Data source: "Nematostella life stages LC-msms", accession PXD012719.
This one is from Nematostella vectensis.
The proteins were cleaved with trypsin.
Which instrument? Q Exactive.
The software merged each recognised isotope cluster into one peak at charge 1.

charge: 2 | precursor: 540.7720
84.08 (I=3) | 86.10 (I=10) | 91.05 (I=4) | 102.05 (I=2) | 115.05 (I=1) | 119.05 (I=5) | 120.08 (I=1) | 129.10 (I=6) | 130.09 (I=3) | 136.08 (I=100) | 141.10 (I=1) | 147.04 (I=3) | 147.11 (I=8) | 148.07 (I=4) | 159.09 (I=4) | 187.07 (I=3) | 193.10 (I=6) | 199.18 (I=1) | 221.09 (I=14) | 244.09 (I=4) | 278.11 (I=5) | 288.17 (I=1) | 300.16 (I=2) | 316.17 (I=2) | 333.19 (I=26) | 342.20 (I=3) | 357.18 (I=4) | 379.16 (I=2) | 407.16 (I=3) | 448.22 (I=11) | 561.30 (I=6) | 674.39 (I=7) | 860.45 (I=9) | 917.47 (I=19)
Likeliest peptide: YGGELIDWK
Confidence: 99%
Other possibilities: -
PTMs: none; Calculated monoisotopic mass: 1079.5288 Da; Matched intensity: 93%; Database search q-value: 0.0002; Protein's organism: Nematostella vectensis; Observed mass: 1079.529 Da
Assigned peaks: Imm-Y = 136.08 | y2+ = 333.19 | y8+ = 917.47 | b2+ = 221.09 | y3+ = 448.22 | Imm-L/I = 86.10 | y7+ = 860.45 | y1+ = 147.11 | y5+ = 674.39 | y4+ = 561.30 | a2+ = 193.10 | y1-H2O+ = 129.10 | b3+ = 278.11 | Imm-W = 159.09 | GGE internal = 244.09 | GGEL internal = 357.18 | b4+ = 407.16 | GE internal = 187.07 | y1-NH3+ = 130.09 | Imm-K-NH3 = 84.08 | LID internal = 342.20 | y2-NH3+ = 316.17 | a4+ = 379.16 | GEL internal = 300.16 | Imm-E = 102.05 | GG internal = 115.05